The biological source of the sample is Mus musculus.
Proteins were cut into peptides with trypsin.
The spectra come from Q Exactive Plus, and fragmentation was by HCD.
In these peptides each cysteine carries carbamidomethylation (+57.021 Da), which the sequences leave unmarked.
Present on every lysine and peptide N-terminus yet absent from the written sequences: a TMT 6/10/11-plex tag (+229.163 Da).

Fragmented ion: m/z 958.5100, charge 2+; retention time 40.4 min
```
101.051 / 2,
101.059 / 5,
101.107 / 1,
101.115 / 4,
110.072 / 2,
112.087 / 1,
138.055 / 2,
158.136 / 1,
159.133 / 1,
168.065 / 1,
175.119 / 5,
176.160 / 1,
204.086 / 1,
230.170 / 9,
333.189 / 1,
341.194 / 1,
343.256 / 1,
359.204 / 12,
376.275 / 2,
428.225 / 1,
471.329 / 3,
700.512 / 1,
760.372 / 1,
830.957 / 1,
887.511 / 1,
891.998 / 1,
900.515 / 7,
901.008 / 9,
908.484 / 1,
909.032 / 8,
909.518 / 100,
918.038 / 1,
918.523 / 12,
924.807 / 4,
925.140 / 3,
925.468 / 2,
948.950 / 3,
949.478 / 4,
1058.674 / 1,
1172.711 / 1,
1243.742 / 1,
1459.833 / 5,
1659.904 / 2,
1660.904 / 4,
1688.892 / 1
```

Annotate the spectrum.
| m/z | ion |
|---|---|
| 175.119 | y_1 +R |
| 359.204 | y_3 +PS |
| 343.256 | b_1 +L |
| 700.512 | b_2 +K |
| 1058.674 | b_5 +QTE |
| 1172.711 | b_6 +N |
| 1243.742 | b_7 +A |
| 341.194 | y_3-H2O |
| 428.225 | y_4-H3PO4 |
| 760.372 | y_7-H3PO4 |
| 1459.833 | b_9-H3PO4 |
| 909.518 | precursor-H3PO4²⁺ |
| 112.087 | immonium R-NH3 |
| 230.170 | intact tag |

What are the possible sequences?
LKQTENAFS(ph)PSR
Estimated confidence: 99%
Close rivals: none in contention

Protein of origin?
Caldesmon 1 (Cald1, E9QA16), residues 246 to 257.

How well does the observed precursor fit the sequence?
A theoretical m/z of 958.5058 puts the error at +4.4 ppm.

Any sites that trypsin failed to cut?
1 missed, following K2.

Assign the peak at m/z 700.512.
m/z 700.512 is identified as b_2, representing the first 2 residues (LK), charge 1+.